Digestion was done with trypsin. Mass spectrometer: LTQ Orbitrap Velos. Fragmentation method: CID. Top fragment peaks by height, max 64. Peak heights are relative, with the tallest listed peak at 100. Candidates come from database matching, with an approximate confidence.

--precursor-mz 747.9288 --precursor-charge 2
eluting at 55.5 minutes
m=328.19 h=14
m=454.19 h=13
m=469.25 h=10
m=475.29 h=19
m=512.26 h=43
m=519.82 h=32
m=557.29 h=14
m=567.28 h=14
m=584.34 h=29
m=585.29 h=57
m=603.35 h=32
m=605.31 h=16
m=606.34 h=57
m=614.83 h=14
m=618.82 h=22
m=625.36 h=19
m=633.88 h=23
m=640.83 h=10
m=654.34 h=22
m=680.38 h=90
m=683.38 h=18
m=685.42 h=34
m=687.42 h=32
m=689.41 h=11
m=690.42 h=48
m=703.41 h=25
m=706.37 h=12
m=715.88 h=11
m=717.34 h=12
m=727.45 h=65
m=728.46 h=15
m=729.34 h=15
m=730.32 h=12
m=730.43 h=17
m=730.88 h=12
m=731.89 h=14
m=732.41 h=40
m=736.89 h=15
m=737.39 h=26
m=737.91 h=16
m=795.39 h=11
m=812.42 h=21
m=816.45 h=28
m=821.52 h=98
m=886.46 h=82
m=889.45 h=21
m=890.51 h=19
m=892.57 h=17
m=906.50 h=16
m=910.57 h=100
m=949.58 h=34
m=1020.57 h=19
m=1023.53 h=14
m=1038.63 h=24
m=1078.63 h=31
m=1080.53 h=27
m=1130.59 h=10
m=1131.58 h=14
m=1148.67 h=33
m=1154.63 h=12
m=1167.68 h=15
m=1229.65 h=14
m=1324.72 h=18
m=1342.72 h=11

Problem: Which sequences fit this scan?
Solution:
#1 DLVEGAPKPIKTGVA - very high

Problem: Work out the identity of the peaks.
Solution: b3 = 328.19 | y5 = 475.29 | y11(2+) = 519.82 | a6 = 557.29 | b6-18 = 567.28 | y12(2+) = 584.34 | b6 = 585.29 | b12(2+) = 625.36 | y13(2+) = 633.88 | y7 = 685.42 | y14(2+) = 690.42 | b14(2+) = 703.41 | y9-18 = 892.57 | y9 = 910.57 | b10 = 1020.57 | y11 = 1038.63 | b11 = 1148.67 | y12 = 1167.68

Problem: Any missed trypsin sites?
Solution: Number missed: 1, directly after K11.

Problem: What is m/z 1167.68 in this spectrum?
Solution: The signal at m/z 1167.68 corresponds to y12, namely the last 12 residues (EGAPKPIKTGVA), charge 1+.

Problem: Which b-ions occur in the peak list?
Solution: b3, b6, b10, b11, b12 and b14.